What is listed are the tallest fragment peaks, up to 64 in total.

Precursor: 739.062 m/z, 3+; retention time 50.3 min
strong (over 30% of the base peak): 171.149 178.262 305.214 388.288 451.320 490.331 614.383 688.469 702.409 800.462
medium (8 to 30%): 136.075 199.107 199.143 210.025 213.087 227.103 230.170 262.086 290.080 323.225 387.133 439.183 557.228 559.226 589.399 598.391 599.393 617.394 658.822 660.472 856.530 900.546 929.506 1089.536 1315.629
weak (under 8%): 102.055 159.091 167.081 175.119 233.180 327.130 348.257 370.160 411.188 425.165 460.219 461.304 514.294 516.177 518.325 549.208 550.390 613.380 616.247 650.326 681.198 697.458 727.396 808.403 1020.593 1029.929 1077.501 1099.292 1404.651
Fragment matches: {"y1+": 451.320, "y2+": 614.383, "y3+": 800.462, "y4+": 929.506, "y5+": 1089.536, "y7+": 1315.629, "b2+": 199.143, "b4+": 688.469, "b6+": 900.546, "a2+": 171.149, "a4+": 660.472, "PEC(cam) internal": 387.133, "PDPE internal": 439.183, "PEC(cam)E internal": 516.177, "VGK(tmtpro) internal": 589.399, "GK(tmtpro)PD internal": 702.409, "immonium E": 102.055, "immonium Y": 136.075, "immonium W": 159.091, "cleaved tag": 305.214}
Suggested sequence: VVGK(tmtpro)PDPEC(cam)EWYK(tmtpro) (confidence 0.99)
Formula: C89[13C]14H157N19[15N]4O28S
Intensity explained: 52%
Cleavages seen: 8 of 12
From protein: Titin (Ttn, A2ASS6)
Residues: 2107-2119
Measured neutral mass: 2214.164 Da

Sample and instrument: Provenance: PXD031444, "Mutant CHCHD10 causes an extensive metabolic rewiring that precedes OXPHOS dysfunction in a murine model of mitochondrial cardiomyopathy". Source species: Mus musculus. Heart tissue was minced, homogenized and lysed in 9 M urea, 50 mM Tris pH 8 with phosphatase and protease inhibitors. LC-MS/MS was run on an Orbitrap Fusion Lumos. Sample conditions: material: heart. The protein sample was treated with trypsin for digestion. Spectra were recorded on Orbitrap Fusion Lumos using HCD fragmentation.